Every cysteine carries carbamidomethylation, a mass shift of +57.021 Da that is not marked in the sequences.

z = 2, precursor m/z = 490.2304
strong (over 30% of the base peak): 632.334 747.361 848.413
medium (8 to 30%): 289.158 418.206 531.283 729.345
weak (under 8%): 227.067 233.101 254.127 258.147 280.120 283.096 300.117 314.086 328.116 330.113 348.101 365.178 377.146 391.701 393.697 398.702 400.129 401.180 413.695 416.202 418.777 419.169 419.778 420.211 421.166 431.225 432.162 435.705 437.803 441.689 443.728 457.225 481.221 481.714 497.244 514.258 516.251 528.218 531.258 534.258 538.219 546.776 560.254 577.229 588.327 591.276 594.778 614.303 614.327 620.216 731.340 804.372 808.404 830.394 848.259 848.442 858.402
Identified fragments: {"y2": 289.158, "y3": 418.206, "y4": 531.283, "y5": 632.334, "y6": 747.361, "y7": 848.413, "y3-NH3": 401.180, "y4-NH3": 514.258, "y5-H2O": 614.327, "y6-H2O": 729.345, "y6-H2O^2": 365.178, "y7-H2O": 830.394, "y7-NH3^2": 416.202, "b3-H2O": 330.113, "precursor-H2O^2": 481.221, "precursor-NH3^2": 481.714}
Assignment: MTDTIENR
Estimated confidence: 0.99
Modified residues: none
Chemical formula: C38H66N12O16S
Calculated mass: 978.4440 Da
Mass error: +2.2 ppm
Bond coverage: 6 of 7
Protein: Endoribonuclease L-PSP/chorismate mutase-like domain-containing protein (BruAb1_1171, Q57CX4)
Location: 1-8
Species: Brucella abortus
Neutral mass: 978.446 Da
Order taken from the database: N7-R8

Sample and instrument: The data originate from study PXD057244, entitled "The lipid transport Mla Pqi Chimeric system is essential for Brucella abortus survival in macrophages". The sample under study is from Brucella abortus. Peptides were generated by digestion with trypsin. Instrument: timsTOF Pro.